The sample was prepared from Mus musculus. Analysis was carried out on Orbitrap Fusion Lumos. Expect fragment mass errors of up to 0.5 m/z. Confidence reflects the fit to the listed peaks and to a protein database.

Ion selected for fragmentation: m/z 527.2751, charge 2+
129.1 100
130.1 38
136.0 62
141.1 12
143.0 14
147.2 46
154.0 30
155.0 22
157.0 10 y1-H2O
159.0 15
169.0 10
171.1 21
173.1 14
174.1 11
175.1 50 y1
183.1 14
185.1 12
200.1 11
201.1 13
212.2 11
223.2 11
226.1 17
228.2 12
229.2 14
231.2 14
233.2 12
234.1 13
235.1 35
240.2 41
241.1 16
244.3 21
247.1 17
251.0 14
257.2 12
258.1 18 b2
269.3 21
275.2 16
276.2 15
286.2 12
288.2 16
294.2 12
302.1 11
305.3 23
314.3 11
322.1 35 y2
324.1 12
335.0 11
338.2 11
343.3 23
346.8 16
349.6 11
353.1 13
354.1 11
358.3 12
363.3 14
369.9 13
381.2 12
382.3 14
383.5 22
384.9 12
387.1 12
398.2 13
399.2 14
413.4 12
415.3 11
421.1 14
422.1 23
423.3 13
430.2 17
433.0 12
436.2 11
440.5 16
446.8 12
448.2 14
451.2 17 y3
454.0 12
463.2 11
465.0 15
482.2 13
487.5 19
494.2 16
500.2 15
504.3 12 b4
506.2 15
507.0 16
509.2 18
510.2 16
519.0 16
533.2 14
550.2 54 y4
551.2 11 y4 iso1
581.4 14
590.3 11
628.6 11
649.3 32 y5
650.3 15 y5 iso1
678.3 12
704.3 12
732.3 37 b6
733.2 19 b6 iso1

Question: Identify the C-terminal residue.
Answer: R, arginine.

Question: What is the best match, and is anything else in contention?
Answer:
- EKM(ox)VVEFR 99%

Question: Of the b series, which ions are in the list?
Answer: b2, b4 and b6.

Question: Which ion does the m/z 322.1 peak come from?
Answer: Ion: y2. m/z: 322.1. Corresponds to the last 2 residues (FR), charge 1+.

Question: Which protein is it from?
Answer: V-type proton ATPase subunit d 1 (Atp6v0d1, P51863), residues 76 to 83.

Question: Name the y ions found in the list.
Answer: y1, y2, y3, y4 and y5.